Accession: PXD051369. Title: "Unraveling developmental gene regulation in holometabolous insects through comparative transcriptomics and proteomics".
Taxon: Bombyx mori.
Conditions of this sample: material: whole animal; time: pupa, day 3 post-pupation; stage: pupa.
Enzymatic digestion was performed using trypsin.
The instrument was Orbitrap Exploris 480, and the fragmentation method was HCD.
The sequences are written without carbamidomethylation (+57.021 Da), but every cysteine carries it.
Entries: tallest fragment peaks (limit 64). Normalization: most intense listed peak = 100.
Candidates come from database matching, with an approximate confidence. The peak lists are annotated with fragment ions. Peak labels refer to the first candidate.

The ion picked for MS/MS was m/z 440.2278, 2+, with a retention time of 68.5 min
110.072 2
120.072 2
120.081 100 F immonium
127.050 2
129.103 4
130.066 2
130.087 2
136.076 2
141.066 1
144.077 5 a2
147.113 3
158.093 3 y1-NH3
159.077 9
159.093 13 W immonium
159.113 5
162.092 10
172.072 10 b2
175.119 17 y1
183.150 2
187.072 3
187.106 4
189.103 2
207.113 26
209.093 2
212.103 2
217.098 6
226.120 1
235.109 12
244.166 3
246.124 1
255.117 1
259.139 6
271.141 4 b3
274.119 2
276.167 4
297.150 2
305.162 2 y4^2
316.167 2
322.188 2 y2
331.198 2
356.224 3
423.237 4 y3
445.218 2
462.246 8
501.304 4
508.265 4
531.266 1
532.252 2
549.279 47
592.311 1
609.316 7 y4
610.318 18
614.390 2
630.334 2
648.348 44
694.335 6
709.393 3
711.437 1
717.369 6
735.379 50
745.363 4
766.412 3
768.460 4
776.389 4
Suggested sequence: NGVWTFR [highly likely, 95%]
Calculated monoisotopic mass: 878.4399 Da | Cleavages seen: 5 of 6 | Measured neutral mass: 878.441 Da | Order not shown by the fragments: N1-G2